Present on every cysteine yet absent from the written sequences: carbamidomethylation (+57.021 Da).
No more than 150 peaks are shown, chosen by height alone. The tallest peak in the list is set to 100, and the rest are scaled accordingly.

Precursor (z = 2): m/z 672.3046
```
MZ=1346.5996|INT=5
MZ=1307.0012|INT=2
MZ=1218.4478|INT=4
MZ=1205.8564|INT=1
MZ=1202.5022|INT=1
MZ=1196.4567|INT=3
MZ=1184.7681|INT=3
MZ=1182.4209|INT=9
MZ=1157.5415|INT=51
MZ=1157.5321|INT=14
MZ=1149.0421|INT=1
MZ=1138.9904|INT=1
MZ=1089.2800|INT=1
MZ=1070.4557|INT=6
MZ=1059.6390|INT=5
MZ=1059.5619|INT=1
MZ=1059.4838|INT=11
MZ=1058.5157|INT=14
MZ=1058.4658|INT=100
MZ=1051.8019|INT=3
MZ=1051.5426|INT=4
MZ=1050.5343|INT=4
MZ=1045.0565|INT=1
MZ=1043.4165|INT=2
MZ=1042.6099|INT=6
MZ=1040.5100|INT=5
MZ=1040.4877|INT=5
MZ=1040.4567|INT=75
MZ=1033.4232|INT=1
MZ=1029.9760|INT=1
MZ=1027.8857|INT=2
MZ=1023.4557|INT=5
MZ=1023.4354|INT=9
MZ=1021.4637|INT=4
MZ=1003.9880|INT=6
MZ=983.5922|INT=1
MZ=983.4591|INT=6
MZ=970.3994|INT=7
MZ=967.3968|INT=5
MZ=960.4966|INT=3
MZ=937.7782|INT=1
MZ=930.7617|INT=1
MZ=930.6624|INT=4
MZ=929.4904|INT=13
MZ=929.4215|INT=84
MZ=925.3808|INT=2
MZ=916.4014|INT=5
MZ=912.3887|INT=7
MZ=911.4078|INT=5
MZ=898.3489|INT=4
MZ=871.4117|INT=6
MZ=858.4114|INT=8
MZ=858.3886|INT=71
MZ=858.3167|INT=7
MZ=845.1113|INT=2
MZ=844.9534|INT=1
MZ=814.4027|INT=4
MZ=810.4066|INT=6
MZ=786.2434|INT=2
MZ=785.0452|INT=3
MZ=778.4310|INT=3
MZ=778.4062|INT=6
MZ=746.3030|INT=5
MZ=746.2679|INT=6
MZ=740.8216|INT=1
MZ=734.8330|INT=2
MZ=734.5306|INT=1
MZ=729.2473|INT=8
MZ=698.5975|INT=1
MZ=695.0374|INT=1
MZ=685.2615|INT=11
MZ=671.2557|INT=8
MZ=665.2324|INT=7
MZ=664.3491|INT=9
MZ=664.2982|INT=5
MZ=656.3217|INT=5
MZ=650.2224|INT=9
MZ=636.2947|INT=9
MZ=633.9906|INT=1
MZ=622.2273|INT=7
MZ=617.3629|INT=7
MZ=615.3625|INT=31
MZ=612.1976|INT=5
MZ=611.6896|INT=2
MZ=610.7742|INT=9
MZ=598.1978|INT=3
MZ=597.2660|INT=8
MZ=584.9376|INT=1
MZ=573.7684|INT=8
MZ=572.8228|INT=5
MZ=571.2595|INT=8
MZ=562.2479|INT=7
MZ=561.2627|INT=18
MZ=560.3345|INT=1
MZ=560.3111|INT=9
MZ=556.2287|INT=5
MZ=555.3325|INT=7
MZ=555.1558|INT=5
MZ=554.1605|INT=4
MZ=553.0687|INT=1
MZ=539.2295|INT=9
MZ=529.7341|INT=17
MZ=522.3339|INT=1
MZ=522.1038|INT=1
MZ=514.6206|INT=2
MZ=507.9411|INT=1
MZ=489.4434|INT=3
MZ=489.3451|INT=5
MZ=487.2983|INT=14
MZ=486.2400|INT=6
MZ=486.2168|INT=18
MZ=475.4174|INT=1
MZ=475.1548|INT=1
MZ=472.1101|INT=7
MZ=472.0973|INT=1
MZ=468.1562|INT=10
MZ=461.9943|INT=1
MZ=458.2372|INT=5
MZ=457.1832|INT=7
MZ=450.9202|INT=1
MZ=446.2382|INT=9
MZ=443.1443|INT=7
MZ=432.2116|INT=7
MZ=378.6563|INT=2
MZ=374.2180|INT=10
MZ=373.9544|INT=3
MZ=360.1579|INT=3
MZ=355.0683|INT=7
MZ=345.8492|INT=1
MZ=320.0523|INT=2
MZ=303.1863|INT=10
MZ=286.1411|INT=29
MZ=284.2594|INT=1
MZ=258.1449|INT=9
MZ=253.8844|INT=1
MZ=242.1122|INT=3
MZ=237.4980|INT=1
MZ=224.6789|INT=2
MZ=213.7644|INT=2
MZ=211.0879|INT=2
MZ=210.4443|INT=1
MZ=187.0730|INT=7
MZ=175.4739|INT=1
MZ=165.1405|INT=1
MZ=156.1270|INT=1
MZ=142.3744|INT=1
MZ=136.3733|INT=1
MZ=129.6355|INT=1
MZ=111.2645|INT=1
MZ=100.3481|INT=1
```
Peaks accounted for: 374.2180 y3, 487.2983 y4, 615.3625 y5, 858.3886 y6, 929.4215 y7, 1058.4658 y8, 529.7341 y8 2+, 1157.5321 y9, 187.0730 b2, 286.1411 b3, 486.2168 b5, 729.2473 b6, 970.3994 b8, 912.3887 y7-NH3, 1040.4567 y8-H2O, 1023.4354 b9-H2O, 258.1449 a3
Hits:
  DAVEAY[Phospho]QLAQR [0.99]
Modified residues: phosphorylation on Y6 | Precursor mass error: +2.1 ppm | Share of listed intensity explained: 46% | Backbone bonds with an ion: 7 of 10 | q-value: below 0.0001 | Taxon: Homo sapiens | Precursor neutral mass: 1342.595 Da

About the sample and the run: Material from Homo sapiens was analysed. The sample: strain: HEK293T; material: cell lysate; extract: TiO2 phosphopeptide enrichment. The protease here was trypsin.